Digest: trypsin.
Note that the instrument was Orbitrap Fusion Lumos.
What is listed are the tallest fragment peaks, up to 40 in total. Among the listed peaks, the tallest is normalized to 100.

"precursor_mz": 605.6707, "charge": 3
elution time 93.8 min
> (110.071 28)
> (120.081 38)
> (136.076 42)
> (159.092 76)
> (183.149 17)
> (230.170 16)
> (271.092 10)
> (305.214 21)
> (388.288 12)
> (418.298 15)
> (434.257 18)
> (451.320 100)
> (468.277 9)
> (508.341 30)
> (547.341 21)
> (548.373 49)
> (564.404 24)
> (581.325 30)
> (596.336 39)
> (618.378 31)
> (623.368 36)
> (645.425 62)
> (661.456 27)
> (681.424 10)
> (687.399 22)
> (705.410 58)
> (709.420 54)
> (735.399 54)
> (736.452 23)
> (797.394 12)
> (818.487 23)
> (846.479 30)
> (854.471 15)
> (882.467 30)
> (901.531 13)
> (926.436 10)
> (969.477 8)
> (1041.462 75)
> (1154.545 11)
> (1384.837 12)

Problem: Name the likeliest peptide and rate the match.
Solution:
1. DEWLRPEDLPIK(+304.21) (99%)

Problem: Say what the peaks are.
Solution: 159.092 W immonium | 305.214 whole tag | 451.320 y_1 | 564.404 y_2 | 661.456 y_3 | 797.394 b_6 | 926.436 b_7 | 1041.462 b_8 | 1154.545 b_9 | 1384.837 y_9

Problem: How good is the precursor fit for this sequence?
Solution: By calculation the m/z is 605.6706, which means an error of +0.2 ppm.

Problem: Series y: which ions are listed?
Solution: y1, y2, y3 and y9.

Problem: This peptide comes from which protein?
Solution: Serine--tRNA ligase, cytoplasmic (Sars1, P26638), residues 282 to 293.

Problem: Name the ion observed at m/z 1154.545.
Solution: m/z 1154.545 is due to b_9, that is, the first 9 residues (DEWLRPEDL), charge 1+.